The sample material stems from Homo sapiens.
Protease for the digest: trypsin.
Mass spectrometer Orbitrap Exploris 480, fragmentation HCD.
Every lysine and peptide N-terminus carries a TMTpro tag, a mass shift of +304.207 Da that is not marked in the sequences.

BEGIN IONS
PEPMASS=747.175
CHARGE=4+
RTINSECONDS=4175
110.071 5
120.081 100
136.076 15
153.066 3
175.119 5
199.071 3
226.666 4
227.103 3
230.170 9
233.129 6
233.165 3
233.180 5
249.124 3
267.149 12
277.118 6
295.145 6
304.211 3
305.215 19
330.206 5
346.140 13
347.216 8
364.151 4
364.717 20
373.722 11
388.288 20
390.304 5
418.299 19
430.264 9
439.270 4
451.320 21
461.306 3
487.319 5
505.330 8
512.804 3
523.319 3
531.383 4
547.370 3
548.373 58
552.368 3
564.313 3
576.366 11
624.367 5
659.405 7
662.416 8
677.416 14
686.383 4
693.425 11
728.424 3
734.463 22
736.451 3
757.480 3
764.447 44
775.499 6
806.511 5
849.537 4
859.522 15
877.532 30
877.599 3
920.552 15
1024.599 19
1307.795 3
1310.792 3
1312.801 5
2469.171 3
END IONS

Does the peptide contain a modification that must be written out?
No, there is none to report.

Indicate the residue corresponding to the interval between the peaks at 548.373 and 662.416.
Gap: 114.043 | Match: asparagine (N) | Residue mass: 114.043

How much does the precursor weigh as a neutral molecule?
The expression (m/z − 1.00728) × 4 evaluates to 2984.671 Da.

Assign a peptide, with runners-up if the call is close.
ISATSIFFESMPYKLNPK (confidence 99%)

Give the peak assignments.
120.081 immonium F, 136.076 immonium Y, 249.124 int(FE-CO), 267.149 int(FF-CO), 277.118 int(FE), 295.145 int(FF), 305.215 intact tag, 346.140 int(FES-H2O), 364.151 int(FES), 390.304 a1, 418.299 b1, 451.320 y1, 487.319 b2-H2O, 505.330 b2, 548.373 y2, 576.366 b3, 659.405 b4-H2O, 662.416 y3, 677.416 b4, 693.425 int(PYK), 734.463 y7(2+), 736.451 a5, 764.447 b5, 775.499 y4, 806.511 int(PYKL), 849.537 a6, 859.522 b6-H2O, 877.532 b6, 920.552 int(PYKLN), 1024.599 b7